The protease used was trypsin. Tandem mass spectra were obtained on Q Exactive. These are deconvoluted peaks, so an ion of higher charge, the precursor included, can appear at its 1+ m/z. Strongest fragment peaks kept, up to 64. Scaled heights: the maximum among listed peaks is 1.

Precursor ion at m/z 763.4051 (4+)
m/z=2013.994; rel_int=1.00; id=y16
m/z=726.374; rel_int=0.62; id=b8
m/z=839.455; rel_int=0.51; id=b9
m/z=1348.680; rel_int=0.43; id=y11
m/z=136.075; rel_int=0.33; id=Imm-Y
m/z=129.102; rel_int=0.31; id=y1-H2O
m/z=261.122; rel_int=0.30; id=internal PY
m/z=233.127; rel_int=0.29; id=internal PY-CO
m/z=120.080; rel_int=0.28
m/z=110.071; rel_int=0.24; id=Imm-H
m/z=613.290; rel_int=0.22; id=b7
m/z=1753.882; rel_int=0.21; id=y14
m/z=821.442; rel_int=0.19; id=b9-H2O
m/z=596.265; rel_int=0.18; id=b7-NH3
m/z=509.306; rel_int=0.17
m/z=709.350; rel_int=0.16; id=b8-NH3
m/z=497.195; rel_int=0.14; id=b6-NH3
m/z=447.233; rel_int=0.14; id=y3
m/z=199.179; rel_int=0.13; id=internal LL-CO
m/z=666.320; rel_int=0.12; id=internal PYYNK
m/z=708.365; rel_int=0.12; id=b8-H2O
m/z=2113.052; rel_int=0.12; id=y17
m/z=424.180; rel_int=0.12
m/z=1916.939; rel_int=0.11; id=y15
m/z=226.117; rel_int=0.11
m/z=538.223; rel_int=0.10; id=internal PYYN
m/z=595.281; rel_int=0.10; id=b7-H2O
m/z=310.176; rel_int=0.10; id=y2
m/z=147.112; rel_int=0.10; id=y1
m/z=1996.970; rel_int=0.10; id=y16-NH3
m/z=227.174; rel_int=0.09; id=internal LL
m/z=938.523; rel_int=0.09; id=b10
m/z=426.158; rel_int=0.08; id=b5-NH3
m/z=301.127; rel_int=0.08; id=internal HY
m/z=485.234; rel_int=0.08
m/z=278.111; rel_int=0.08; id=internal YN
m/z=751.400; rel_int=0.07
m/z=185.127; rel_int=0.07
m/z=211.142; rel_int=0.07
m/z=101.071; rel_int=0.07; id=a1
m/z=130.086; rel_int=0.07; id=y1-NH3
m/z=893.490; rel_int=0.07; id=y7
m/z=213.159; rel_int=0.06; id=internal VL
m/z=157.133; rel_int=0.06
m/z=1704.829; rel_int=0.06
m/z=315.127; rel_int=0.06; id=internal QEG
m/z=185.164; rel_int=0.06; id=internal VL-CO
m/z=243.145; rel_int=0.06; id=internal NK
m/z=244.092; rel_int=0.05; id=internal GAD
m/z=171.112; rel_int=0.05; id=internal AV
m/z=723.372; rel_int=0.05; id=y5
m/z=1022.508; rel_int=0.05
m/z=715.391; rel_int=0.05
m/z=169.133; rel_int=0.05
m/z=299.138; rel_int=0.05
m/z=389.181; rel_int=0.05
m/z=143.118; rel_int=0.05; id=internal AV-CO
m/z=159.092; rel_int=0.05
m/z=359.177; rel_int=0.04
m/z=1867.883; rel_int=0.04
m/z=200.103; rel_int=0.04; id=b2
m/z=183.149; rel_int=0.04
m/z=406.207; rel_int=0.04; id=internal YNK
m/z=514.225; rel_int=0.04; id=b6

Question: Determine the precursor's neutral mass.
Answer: It is 3049.591 Da, since (m/z − 1.00728) × 4 gives that value.

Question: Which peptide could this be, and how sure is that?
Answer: {"QAGADAVLLVVPYYNKPTQEGLYLHYK": "near certain, 99%"}